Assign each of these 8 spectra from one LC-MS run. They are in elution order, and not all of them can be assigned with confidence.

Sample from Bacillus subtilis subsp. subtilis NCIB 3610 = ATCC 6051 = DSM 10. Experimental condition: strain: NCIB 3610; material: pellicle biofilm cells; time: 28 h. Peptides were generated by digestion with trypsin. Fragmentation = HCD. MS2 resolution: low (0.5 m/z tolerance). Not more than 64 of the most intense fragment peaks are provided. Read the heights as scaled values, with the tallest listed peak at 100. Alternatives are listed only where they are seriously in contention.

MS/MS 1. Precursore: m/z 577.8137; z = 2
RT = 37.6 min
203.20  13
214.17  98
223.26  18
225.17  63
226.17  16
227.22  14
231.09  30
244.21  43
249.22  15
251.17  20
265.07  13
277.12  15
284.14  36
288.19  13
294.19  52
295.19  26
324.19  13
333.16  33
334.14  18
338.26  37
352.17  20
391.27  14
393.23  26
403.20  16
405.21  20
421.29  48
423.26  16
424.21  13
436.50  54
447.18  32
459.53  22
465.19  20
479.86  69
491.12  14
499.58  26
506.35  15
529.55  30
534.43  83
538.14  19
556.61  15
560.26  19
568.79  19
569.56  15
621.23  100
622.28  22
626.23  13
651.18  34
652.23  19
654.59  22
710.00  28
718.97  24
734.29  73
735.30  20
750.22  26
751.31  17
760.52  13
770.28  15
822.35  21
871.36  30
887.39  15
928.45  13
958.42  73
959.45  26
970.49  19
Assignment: SPSLEHLFPK
P(correct): 0.90
Marked peaks:
203.20  13 "none"
214.17  98 "none"
223.26  18 "none"
225.17  63 "none"
226.17  16 "none"
227.22  14 "none"
231.09  30 "none"
244.21  43 "y2+ or a3+"
249.22  15 "none"
251.17  20 "none"
265.07  13 "none"
277.12  15 "none"
284.14  36 "none"
288.19  13 "none"
294.19  52 "none"
295.19  26 "none"
324.19  13 "none"
333.16  33 "none"
334.14  18 "none"
338.26  37 "none"
352.17  20 "none"
391.27  14 "y3+"
393.23  26 "none"
403.20  16 "none"
405.21  20 "none"
421.29  48 "none"
423.26  16 "none"
424.21  13 "none"
436.50  54 "none"
447.18  32 "none"
459.53  22 "none"
465.19  20 "none"
479.86  69 "none"
491.12  14 "none"
499.58  26 "none"
506.35  15 "none"
529.55  30 "none"
534.43  83 "y9++"
538.14  19 "none"
556.61  15 "none"
560.26  19 "none"
568.79  19 "prec-H2O++"
569.56  15 "none"
621.23  100 "none"
622.28  22 "none"
626.23  13 "none"
651.18  34 "b6+"
652.23  19 "none"
654.59  22 "none"
710.00  28 "none"
718.97  24 "none"
734.29  73 "none"
735.30  20 "none"
750.22  26 "none"
751.31  17 "none"
760.52  13 "none"
770.28  15 "y6+"
822.35  21 "none"
871.36  30 "none"
887.39  15 "none"
928.45  13 "none"
958.42  73 "none"
959.45  26 "none"
970.49  19 "y8+"

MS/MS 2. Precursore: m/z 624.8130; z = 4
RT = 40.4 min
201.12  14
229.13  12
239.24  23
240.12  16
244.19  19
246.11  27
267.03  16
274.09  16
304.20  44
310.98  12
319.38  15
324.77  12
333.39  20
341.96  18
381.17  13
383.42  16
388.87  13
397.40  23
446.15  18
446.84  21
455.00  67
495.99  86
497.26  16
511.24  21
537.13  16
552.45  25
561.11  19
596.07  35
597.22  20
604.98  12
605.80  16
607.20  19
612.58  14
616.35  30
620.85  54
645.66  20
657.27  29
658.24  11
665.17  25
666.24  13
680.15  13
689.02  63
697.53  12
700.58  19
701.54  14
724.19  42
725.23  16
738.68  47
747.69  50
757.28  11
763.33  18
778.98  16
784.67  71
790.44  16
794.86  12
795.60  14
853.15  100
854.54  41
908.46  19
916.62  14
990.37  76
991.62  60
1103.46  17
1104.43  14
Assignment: KQGLTHQDIVSWIHEQYEER
P(correct): 0.99
Marked peaks:
201.12  14 "none"
229.13  12 "none"
239.24  23 "none"
240.12  16 "none"
244.19  19 "none"
246.11  27 "none"
267.03  16 "none"
274.09  16 "none"
304.20  44 "y2+"
310.98  12 "none"
319.38  15 "none"
324.77  12 "none"
333.39  20 "b6++"
341.96  18 "none"
381.17  13 "none"
383.42  16 "none"
388.87  13 "none"
397.40  23 "none"
446.15  18 "none"
446.84  21 "none"
455.00  67 "b8++"
495.99  86 "none"
497.26  16 "none"
511.24  21 "b9++ or b5-NH3+"
537.13  16 "none"
552.45  25 "none"
561.11  19 "b10++"
596.07  35 "y4+"
597.22  20 "none"
604.98  12 "none"
605.80  16 "none"
607.20  19 "none"
612.58  14 "none"
616.35  30 "none"
620.85  54 "none"
645.66  20 "none"
657.27  29 "none"
658.24  11 "none"
665.17  25 "b6+"
666.24  13 "b6+ M+1"
680.15  13 "none"
689.02  63 "y10++"
697.53  12 "b12++"
700.58  19 "none"
701.54  14 "none"
724.19  42 "y5+"
725.23  16 "y5+ M+1"
738.68  47 "y11++"
747.69  50 "none"
757.28  11 "none"
763.33  18 "none"
778.98  16 "none"
784.67  71 "none"
790.44  16 "none"
794.86  12 "y12++"
795.60  14 "none"
853.15  100 "y6+"
854.54  41 "none"
908.46  19 "b8+"
916.62  14 "y14++"
990.37  76 "y7+"
991.62  60 "none"
1103.46  17 "y8+"
1104.43  14 "y8+ M+1"

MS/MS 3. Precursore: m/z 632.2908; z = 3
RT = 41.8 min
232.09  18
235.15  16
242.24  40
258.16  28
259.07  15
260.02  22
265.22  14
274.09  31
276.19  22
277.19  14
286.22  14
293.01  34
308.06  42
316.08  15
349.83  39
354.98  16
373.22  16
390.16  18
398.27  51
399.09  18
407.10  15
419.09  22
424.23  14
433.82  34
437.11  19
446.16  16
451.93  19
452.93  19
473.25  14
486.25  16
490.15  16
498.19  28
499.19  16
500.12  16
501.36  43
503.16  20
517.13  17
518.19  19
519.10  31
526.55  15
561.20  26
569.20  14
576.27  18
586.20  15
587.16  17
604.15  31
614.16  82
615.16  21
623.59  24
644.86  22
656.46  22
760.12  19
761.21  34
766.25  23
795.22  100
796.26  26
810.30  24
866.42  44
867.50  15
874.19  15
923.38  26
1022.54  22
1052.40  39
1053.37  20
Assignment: SGYEFC[Carbamidomethyl]VWAPHASEVR
P(correct): 0.99
Marked peaks:
232.09  18 "none"
235.15  16 "none"
242.24  40 "none"
258.16  28 "none"
259.07  15 "none"
260.02  22 "none"
265.22  14 "none"
274.09  31 "y2+"
276.19  22 "none"
277.19  14 "none"
286.22  14 "none"
293.01  34 "none"
308.06  42 "b3+"
316.08  15 "none"
349.83  39 "y6++"
354.98  16 "none"
373.22  16 "none"
390.16  18 "none"
398.27  51 "y7++"
399.09  18 "none"
407.10  15 "none"
419.09  22 "b4-H2O+"
424.23  14 "none"
433.82  34 "y8++"
437.11  19 "b4+"
446.16  16 "none"
451.93  19 "none"
452.93  19 "none"
473.25  14 "none"
486.25  16 "none"
490.15  16 "y4+"
498.19  28 "none"
499.19  16 "none"
500.12  16 "none"
501.36  43 "none"
503.16  20 "none"
517.13  17 "none"
518.19  19 "none"
519.10  31 "none"
526.55  15 "none"
561.20  26 "y5+"
569.20  14 "none"
576.27  18 "y10++"
586.20  15 "none"
587.16  17 "none"
604.15  31 "none"
614.16  82 "none"
615.16  21 "none"
623.59  24 "none"
644.86  22 "none"
656.46  22 "y11++"
760.12  19 "none"
761.21  34 "none"
766.25  23 "none"
795.22  100 "y7+"
796.26  26 "y7+ M+1"
810.30  24 "none"
866.42  44 "y8+"
867.50  15 "y8+ M+1"
874.19  15 "none"
923.38  26 "none"
1022.54  22 "none"
1052.40  39 "y9+"
1053.37  20 "y9+ M+1"

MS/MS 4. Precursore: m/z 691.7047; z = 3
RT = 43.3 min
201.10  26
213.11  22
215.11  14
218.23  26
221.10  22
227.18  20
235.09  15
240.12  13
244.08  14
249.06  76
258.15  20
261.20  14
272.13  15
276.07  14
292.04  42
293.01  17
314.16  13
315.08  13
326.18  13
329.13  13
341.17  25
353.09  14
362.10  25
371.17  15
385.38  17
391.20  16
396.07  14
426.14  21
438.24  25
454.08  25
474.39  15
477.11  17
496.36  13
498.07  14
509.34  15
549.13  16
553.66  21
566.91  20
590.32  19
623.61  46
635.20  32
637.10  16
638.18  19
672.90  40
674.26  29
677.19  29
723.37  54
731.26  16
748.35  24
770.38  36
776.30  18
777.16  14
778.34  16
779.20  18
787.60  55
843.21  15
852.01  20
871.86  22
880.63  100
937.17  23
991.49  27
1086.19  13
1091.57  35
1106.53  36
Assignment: EALGEQTVIISRPEFIDR
P(correct): 0.99
Marked peaks:
201.10  26 "b2+"
213.11  22 "none"
215.11  14 "none"
218.23  26 "none"
221.10  22 "none"
227.18  20 "none"
235.09  15 "none"
240.12  13 "none"
244.08  14 "none"
249.06  76 "none"
258.15  20 "none"
261.20  14 "none"
272.13  15 "y2-H2O+"
276.07  14 "none"
292.04  42 "none"
293.01  17 "none"
314.16  13 "b3+"
315.08  13 "none"
326.18  13 "none"
329.13  13 "none"
341.17  25 "none"
353.09  14 "b4-H2O+"
362.10  25 "none"
371.17  15 "b4+"
385.38  17 "none"
391.20  16 "none"
396.07  14 "none"
426.14  21 "none"
438.24  25 "none"
454.08  25 "none"
474.39  15 "none"
477.11  17 "none"
496.36  13 "none"
498.07  14 "none"
509.34  15 "none"
549.13  16 "none"
553.66  21 "none"
566.91  20 "y9++"
590.32  19 "none"
623.61  46 "y10++"
635.20  32 "none"
637.10  16 "none"
638.18  19 "none"
672.90  40 "y11++"
674.26  29 "none"
677.19  29 "none"
723.37  54 "y12++"
731.26  16 "none"
748.35  24 "none"
770.38  36 "none"
776.30  18 "y6+"
777.16  14 "none"
778.34  16 "none"
779.20  18 "none"
787.60  55 "y13++"
843.21  15 "none"
852.01  20 "y14++"
871.86  22 "none"
880.63  100 "y15++"
937.17  23 "y16++"
991.49  27 "none"
1086.19  13 "none"
1091.57  35 "none"
1106.53  36 "none"

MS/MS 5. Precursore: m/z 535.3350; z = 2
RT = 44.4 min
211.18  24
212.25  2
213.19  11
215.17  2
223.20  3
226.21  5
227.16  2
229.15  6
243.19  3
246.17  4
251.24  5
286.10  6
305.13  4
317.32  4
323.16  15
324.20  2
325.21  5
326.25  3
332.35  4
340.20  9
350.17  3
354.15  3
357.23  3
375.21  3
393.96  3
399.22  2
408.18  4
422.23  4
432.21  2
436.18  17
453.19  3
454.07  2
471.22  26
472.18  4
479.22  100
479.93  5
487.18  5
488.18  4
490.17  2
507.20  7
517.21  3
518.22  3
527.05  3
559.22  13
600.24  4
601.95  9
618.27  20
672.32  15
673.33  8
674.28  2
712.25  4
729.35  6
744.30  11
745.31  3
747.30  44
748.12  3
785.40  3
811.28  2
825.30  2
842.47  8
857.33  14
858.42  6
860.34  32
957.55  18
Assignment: LVLLNEAGIK
P(correct): 0.25
Other contenders: none of these (0.75)
Marked peaks:
211.18  24 "none"
212.25  2 "none"
213.19  11 "b2+"
215.17  2 "none"
223.20  3 "none"
226.21  5 "none"
227.16  2 "none"
229.15  6 "none"
243.19  3 "none"
246.17  4 "none"
251.24  5 "none"
286.10  6 "none"
305.13  4 "none"
317.32  4 "y3+"
323.16  15 "none"
324.20  2 "none"
325.21  5 "none"
326.25  3 "none"
332.35  4 "none"
340.20  9 "none"
350.17  3 "none"
354.15  3 "none"
357.23  3 "none"
375.21  3 "none"
393.96  3 "none"
399.22  2 "none"
408.18  4 "none"
422.23  4 "none"
432.21  2 "none"
436.18  17 "none"
453.19  3 "none"
454.07  2 "none"
471.22  26 "none"
472.18  4 "none"
479.22  100 "y9++"
479.93  5 "none"
487.18  5 "none"
488.18  4 "none"
490.17  2 "none"
507.20  7 "none"
517.21  3 "y5+"
518.22  3 "none"
527.05  3 "none"
559.22  13 "none"
600.24  4 "none"
601.95  9 "none"
618.27  20 "none"
672.32  15 "none"
673.33  8 "none"
674.28  2 "none"
712.25  4 "none"
729.35  6 "none"
744.30  11 "y7+"
745.31  3 "y7+ M+1"
747.30  44 "none"
748.12  3 "none"
785.40  3 "none"
811.28  2 "none"
825.30  2 "none"
842.47  8 "none"
857.33  14 "y8+"
858.42  6 "y8+ M+1"
860.34  32 "none"
957.55  18 "none"

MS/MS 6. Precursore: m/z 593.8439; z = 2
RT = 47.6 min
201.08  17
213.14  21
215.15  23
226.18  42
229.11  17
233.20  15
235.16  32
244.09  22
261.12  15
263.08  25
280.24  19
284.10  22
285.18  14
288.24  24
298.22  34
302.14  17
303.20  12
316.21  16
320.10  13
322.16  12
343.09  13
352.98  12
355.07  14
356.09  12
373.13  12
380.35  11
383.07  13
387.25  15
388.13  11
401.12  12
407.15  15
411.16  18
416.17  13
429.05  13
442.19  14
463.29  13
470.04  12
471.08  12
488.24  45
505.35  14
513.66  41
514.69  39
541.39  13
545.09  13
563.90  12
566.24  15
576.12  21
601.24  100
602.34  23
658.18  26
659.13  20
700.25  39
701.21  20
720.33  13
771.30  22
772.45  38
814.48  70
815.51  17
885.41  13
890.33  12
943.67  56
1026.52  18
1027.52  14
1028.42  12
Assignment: GSVENVLTVLR
P(correct): 0.99
Marked peaks:
201.08  17 "none"
213.14  21 "none"
215.15  23 "none"
226.18  42 "b3-H2O+"
229.11  17 "none"
233.20  15 "none"
235.16  32 "none"
244.09  22 "b3+"
261.12  15 "none"
263.08  25 "none"
280.24  19 "none"
284.10  22 "none"
285.18  14 "none"
288.24  24 "y2+"
298.22  34 "none"
302.14  17 "none"
303.20  12 "none"
316.21  16 "none"
320.10  13 "none"
322.16  12 "none"
343.09  13 "none"
352.98  12 "none"
355.07  14 "b4-H2O+"
356.09  12 "none"
373.13  12 "b4+"
380.35  11 "none"
383.07  13 "none"
387.25  15 "y3+"
388.13  11 "none"
401.12  12 "none"
407.15  15 "none"
411.16  18 "none"
416.17  13 "none"
429.05  13 "none"
442.19  14 "none"
463.29  13 "none"
470.04  12 "none"
471.08  12 "none"
488.24  45 "y4+"
505.35  14 "none"
513.66  41 "none"
514.69  39 "none"
541.39  13 "none"
545.09  13 "none"
563.90  12 "none"
566.24  15 "none"
576.12  21 "none"
601.24  100 "y5+"
602.34  23 "y5+ M+1"
658.18  26 "none"
659.13  20 "none"
700.25  39 "y6+"
701.21  20 "y6+ M+1"
720.33  13 "none"
771.30  22 "none"
772.45  38 "none"
814.48  70 "y7+"
815.51  17 "y7+ M+1"
885.41  13 "none"
890.33  12 "none"
943.67  56 "y8+"
1026.52  18 "none"
1027.52  14 "none"
1028.42  12 "none"

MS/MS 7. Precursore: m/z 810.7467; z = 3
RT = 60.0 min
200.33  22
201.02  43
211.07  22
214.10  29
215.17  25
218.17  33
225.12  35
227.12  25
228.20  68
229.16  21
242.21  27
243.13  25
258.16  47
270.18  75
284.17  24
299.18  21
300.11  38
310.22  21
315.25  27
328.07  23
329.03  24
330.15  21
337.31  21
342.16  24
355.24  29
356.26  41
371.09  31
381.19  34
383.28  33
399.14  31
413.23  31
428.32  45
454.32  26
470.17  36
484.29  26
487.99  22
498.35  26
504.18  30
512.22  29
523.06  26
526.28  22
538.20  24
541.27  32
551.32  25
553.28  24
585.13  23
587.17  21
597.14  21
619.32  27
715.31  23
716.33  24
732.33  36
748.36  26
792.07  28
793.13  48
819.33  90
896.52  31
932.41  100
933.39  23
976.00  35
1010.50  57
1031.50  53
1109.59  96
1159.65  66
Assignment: AVQELEDMGAQVQVLSLDLTDR
P(correct): 0.90
Marked peaks:
200.33  22 "none"
201.02  43 "none"
211.07  22 "none"
214.10  29 "none"
215.17  25 "none"
218.17  33 "none"
225.12  35 "none"
227.12  25 "none"
228.20  68 "none"
229.16  21 "none"
242.21  27 "none"
243.13  25 "none"
258.16  47 "none"
270.18  75 "none"
284.17  24 "none"
299.18  21 "b3+"
300.11  38 "none"
310.22  21 "y5++"
315.25  27 "none"
328.07  23 "none"
329.03  24 "none"
330.15  21 "none"
337.31  21 "none"
342.16  24 "none"
355.24  29 "none"
356.26  41 "none"
371.09  31 "none"
381.19  34 "none"
383.28  33 "none"
399.14  31 "none"
413.23  31 "none"
428.32  45 "b4+"
454.32  26 "none"
470.17  36 "none"
484.29  26 "none"
487.99  22 "none"
498.35  26 "none"
504.18  30 "y4+"
512.22  29 "none"
523.06  26 "none"
526.28  22 "none"
538.20  24 "none"
541.27  32 "b5+"
551.32  25 "none"
553.28  24 "none"
585.13  23 "none"
587.17  21 "b11++"
597.14  21 "none"
619.32  27 "y5+"
715.31  23 "y6-NH3+"
716.33  24 "none"
732.33  36 "y6+"
748.36  26 "none"
792.07  28 "none"
793.13  48 "none"
819.33  90 "y7+"
896.52  31 "none"
932.41  100 "y8+"
933.39  23 "y8+ M+1"
976.00  35 "none"
1010.50  57 "none"
1031.50  53 "y9+"
1109.59  96 "none"
1159.65  66 "y10+"

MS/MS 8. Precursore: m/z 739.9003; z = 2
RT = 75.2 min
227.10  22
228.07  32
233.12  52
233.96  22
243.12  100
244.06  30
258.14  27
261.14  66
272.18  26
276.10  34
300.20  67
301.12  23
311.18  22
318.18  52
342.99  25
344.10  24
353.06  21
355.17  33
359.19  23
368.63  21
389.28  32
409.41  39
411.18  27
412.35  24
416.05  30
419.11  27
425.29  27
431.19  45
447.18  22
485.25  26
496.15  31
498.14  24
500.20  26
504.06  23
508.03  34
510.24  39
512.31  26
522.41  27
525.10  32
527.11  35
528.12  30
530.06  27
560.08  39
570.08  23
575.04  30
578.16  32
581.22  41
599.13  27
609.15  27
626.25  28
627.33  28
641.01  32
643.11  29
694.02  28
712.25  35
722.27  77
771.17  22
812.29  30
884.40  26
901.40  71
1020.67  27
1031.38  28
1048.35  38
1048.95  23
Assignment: LLGNEVFGAFLGEL
P(correct): 0.99
Marked peaks:
227.10  22 "b2+"
228.07  32 "none"
233.12  52 "none"
233.96  22 "none"
243.12  100 "none"
244.06  30 "none"
258.14  27 "none"
261.14  66 "y2+"
272.18  26 "none"
276.10  34 "none"
300.20  67 "none"
301.12  23 "none"
311.18  22 "none"
318.18  52 "y3+"
342.99  25 "none"
344.10  24 "none"
353.06  21 "none"
355.17  33 "none"
359.19  23 "none"
368.63  21 "none"
389.28  32 "none"
409.41  39 "none"
411.18  27 "none"
412.35  24 "none"
416.05  30 "none"
419.11  27 "none"
425.29  27 "none"
431.19  45 "y4+"
447.18  22 "none"
485.25  26 "none"
496.15  31 "none"
498.14  24 "none"
500.20  26 "none"
504.06  23 "none"
508.03  34 "none"
510.24  39 "b5-NH3+"
512.31  26 "none"
522.41  27 "none"
525.10  32 "none"
527.11  35 "b5+"
528.12  30 "none"
530.06  27 "none"
560.08  39 "none"
570.08  23 "none"
575.04  30 "none"
578.16  32 "y5+"
581.22  41 "none"
599.13  27 "none"
609.15  27 "b6-NH3+"
626.25  28 "b6+"
627.33  28 "none"
641.01  32 "none"
643.11  29 "none"
694.02  28 "none"
712.25  35 "none"
722.27  77 "none"
771.17  22 "none"
812.29  30 "b8-H2O+"
884.40  26 "b9-NH3+"
901.40  71 "b9+"
1020.67  27 "none"
1031.38  28 "b10-NH3+"
1048.35  38 "b10+"
1048.95  23 "none"